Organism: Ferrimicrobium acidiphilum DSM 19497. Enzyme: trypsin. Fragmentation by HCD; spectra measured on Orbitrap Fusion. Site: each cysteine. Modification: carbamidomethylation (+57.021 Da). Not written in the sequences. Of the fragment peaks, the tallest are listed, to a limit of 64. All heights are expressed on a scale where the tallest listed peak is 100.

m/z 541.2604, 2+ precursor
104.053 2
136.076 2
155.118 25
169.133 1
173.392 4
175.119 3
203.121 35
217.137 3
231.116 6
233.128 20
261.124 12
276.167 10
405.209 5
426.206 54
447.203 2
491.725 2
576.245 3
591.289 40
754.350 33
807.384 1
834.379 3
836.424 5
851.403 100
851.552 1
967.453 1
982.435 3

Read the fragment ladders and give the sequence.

Since the precursor at m/z 541.2604 has charge 2+, its neutral mass is 1080.506 Da.

Stepping through the y ions from the C-terminus, beginning from water plus a proton (19.018):
y1 175.119: +156.101 = R
y2 276.167: +101.048 = T
y3 405.209: +129.042 = E
y4 591.289: +186.080 = W
y5 754.350: +163.061 = Y
y6 851.403: +97.053 = P
Subtracting the last y ion from MH+: 230.11 = a gap that fits M + V (order open)

The steps fix <gap 230.11>PYWETR, where a mass stands for residues that they leave open.

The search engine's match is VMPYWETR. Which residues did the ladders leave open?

VM accounts for the 230.11 gap (calc. 230.109).
Peptide mass: 1080.506 Da (calculated).

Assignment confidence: 99%
Identified fragments:
- y6, 851.403
- y6^2, 426.206
- y4, 591.289
- a2, 203.121
- y5, 754.350
- int(PY-CO), 233.128
- int(PY), 261.124
- y2, 276.167
- b2, 231.116
- y3, 405.209
- int(PYWE), 576.245
- y6-NH3, 834.379
- y1, 175.119
- int(PYW), 447.203
- y7^2, 491.725
- imm(M), 104.053
- imm(Y), 136.076